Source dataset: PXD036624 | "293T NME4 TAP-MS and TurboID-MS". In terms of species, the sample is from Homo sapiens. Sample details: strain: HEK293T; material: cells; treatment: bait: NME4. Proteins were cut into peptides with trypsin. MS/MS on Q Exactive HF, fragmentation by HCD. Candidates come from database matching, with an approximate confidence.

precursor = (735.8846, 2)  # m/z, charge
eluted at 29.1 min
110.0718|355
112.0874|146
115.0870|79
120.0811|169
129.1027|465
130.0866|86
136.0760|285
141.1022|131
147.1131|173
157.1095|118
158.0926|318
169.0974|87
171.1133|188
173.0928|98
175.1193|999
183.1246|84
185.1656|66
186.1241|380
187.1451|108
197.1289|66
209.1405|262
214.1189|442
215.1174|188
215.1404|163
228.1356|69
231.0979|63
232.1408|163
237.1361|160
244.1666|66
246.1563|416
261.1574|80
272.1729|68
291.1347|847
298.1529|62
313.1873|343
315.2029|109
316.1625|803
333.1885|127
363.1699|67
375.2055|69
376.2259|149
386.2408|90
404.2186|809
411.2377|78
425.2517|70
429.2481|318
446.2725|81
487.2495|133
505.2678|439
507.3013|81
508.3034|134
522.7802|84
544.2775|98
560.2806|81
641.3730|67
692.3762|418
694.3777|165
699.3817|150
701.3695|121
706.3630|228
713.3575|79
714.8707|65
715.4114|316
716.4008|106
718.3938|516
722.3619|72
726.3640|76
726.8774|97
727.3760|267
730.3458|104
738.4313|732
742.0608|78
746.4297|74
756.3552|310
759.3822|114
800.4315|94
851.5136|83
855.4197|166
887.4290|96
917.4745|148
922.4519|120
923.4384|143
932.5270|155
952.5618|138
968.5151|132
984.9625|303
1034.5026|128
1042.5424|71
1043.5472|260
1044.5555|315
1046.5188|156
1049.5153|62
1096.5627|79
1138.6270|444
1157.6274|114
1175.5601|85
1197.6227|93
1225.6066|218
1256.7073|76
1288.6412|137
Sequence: [+26.0157]-RLEESDVLQEAR (confidence 0.80)
Precursor neutral mass: 1469.755 Da
Labelled peaks: 112.0874 is Imm-R-NH3; 157.1095 is y1-H2O; 158.0926 is y1-NH3; 175.1193 is y1; 183.1246 is b1; 246.1563 is y2; 375.2055 is y3; 425.2517 is b3; 715.4114 is y6; 726.8774 is p-H2O++; 727.3760 is p-NH3++; 756.3552 is b6; 855.4197 is b7; 917.4745 is y8; 968.5151 is b8; 1046.5188 is y9; 1096.5627 is b9; 1175.5601 is y10; 1225.6066 is b10; 1288.6412 is y11